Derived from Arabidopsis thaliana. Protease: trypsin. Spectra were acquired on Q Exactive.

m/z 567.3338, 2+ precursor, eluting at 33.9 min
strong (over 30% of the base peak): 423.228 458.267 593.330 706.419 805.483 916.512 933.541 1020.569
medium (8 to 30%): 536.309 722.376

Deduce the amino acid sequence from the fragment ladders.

At charge 2+, a precursor m/z of 567.3338 gives a neutral mass of 1132.653 Da.

y series from the C-terminal end, starting value H2O + H+ (19.018):
y(n) 423.228: +404.210 = a stretch that the mass alone does not identify
y(n) 536.309: +113.081 = L/I
y(n) 593.330: +57.021 = G
y(n) 706.419: +113.089 = L/I
y(n) 805.483: +99.064 = V
y(n) 933.541: +128.058 = Q
y(n) 1020.569: +87.028 = S
From the end of the y ladder to the whole peptide (MH+): 113.09 = L/I

From these steps alone: LSQVLGL<gap 404.210>. L = Leu or Ile.

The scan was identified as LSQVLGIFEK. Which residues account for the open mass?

404.210 Da is FEK, whose residues add up to 404.206.
Total: 1132.649 Da calculated, 1132.653 Da from the precursor.

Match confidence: 0.99
Labelled peaks: y3 (423.23), y4 (536.31), y5 (593.33), y6 (706.42), y7 (805.48), y8 (933.54), y9 (1020.57), y8-17 (916.51), y8-18^2 (458.27)